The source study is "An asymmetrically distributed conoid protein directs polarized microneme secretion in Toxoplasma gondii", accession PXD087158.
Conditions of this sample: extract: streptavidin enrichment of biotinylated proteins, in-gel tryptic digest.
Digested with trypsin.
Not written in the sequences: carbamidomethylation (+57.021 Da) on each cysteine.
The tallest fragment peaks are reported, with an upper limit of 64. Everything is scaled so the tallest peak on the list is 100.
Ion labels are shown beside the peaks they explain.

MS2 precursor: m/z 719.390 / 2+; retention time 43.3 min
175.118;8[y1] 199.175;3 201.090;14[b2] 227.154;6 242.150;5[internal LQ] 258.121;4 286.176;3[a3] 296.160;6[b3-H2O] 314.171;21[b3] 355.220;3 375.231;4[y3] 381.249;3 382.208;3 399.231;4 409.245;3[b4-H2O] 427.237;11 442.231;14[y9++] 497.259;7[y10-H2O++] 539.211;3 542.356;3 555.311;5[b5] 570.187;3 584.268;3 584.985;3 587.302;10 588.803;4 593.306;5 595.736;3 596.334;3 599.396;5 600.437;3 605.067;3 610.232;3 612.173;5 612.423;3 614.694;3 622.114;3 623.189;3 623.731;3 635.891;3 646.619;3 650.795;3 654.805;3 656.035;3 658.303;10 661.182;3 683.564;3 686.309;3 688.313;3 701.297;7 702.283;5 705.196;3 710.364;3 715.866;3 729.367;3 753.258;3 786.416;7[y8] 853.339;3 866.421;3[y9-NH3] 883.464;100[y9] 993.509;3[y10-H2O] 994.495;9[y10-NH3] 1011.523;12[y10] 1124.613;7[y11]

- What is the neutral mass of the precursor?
  The neutral mass is 1436.765 Da, from (m/z − 1.00728) × 2.

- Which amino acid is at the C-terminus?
  That is arginine (R).

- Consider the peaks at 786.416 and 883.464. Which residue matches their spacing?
  A difference of 97.048 is observed; it matches proline (P), residue mass 97.053.

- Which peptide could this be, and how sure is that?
  EAILQPGAAPDSLR
Conf.: almost certain, 99%